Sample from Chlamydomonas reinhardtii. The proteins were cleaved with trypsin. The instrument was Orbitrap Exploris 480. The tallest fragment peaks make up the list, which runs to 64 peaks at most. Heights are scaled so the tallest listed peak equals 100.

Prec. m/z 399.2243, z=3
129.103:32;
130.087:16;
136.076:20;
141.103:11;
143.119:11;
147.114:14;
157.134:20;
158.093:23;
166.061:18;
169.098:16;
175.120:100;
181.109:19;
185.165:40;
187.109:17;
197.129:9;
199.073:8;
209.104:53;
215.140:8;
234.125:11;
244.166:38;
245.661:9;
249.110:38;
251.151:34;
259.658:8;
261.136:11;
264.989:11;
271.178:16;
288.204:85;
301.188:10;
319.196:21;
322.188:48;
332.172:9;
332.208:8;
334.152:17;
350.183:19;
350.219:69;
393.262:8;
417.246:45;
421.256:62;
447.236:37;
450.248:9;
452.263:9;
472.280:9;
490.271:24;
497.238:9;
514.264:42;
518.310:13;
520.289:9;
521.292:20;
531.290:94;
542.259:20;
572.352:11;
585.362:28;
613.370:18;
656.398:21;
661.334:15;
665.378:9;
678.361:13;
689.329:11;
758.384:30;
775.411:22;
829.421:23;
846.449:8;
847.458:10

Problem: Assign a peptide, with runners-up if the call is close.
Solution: VIHAPFNELR (firm, 99%)

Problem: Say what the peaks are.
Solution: y1 175.120; y2 288.204; y3 417.246; y4 531.290; y5 678.361; y6 775.411; y7 846.449; b3 350.219; b4 421.256; b5 518.310; b5++ 259.658; b6 665.378; y1-NH3 158.093; y2-NH3 271.178; y4-NH3 514.264; y5-NH3 661.334; y6-NH3 758.384; y7-NH3 829.421; b3-H2O 332.208; a2 185.165; a4 393.262; internal-AP-CO 141.103; internal-AP 169.098; internal-HA-CO 181.109; internal-HA 209.104; internal-IH 251.151; internal-IHA 322.188

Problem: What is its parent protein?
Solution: STAS domain-containing protein (CHLRE_09g401293v5, A0A2K3DF23), residues 108 to 117.

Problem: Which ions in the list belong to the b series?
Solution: b3, b4, b5 and b6.